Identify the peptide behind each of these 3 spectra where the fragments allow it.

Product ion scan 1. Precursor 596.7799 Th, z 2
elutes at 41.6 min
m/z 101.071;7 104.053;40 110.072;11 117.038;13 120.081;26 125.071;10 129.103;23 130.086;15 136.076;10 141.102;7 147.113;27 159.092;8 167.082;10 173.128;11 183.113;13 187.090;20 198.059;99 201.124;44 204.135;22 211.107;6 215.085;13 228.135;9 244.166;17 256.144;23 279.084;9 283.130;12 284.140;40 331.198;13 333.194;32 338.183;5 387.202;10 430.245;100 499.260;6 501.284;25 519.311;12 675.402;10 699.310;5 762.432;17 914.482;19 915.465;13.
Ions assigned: y1 +K (147.113) | y2 +W (333.194) | y3 +P (430.245) | y4 +A (501.284) | y9 (914.482) | b2 +M(ox)M (279.084) | y1-H2O (129.103) | y1-NH3 (130.086) | b2-CH4SO (215.085) | immonium M (104.053) | immonium W (159.092)
Proposed peptide: M(ox)MGGGELAPWK
Confidence: low, 60%
Other possibilities: MM(ox)GGGELAPWK, low, 40%
Neutral mass: 1191.545 Da

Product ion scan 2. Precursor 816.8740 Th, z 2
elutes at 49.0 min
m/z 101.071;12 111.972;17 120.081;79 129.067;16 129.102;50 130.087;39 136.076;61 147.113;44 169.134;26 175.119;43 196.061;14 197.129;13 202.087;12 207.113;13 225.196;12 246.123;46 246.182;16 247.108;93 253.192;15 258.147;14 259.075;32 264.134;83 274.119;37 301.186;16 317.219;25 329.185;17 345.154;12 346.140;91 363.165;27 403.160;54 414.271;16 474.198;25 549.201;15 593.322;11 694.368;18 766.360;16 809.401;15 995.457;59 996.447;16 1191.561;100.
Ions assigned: y1 +K (147.113) | y2 +V (246.182) | y3 +A (317.219) | y5 +FE (593.322) | y6 +T (694.368) | y7 +D (809.401) | b3 +QYA (363.165) | y1-H2O (129.102) | y1-NH3 (130.087) | b2-H2O (274.119) | b3-H2O (345.154) | b3-NH3 (346.140) | b4-NH3 (403.160) | b5-NH3 (474.198) | a1 (101.071) | a2 (264.134) | internal AG (129.067) | immonium F (120.081) | immonium Y (136.076)
Proposed peptide: QYAGAM(ox)WDTFEAVK
Confidence: very high, 99%
Modifications: oxidation on M6 | Theoretical neutral mass: 1631.7290 Da | Neutral mass: 1631.733 Da

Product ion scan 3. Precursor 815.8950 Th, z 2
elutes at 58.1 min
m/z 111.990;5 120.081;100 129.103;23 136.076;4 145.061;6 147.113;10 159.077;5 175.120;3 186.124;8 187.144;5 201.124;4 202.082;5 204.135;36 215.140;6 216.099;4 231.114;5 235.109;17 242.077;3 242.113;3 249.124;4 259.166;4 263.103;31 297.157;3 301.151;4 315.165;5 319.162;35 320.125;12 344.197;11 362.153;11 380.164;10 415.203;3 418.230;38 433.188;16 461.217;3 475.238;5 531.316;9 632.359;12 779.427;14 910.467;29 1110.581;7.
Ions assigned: y1 +K (147.113) | y2 +G (204.135) | y3 +D (319.162) | y4 +V (418.230) | y5 +I (531.316) | y6 +T (632.359) | y7 +F (779.427) | y8 +M (910.467) | y10 +TV (1110.581) | b2 +FD (263.103) | b3 +G (320.125) | y1-H2O (129.103) | y2-H2O (186.124) | y3-H2O (301.151) | a2 (235.109) | internal GS (145.061) | internal TI-CO (187.144) | internal TV (201.124) | internal SN (202.082) | internal TI (215.140) | internal NT (216.099) | internal VM (231.114) | internal FT (249.124) | internal NTV-H2O (297.157) | internal NTV (315.165) | internal MFT-H2O (362.153) | internal MFT (380.164) | immonium F (120.081)
Proposed peptide: FDGSNTVMFTIVDGK
Confidence: very high, 99%
Modifications: none | Theoretical neutral mass: 1629.7709 Da | Neutral mass: 1629.775 Da

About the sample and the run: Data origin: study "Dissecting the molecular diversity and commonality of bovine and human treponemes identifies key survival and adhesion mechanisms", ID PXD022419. Experimental condition: organism: Treponema pedis; material: cell pellet. Proteins were cut into peptides with trypsin. Data were collected on Q Exactive.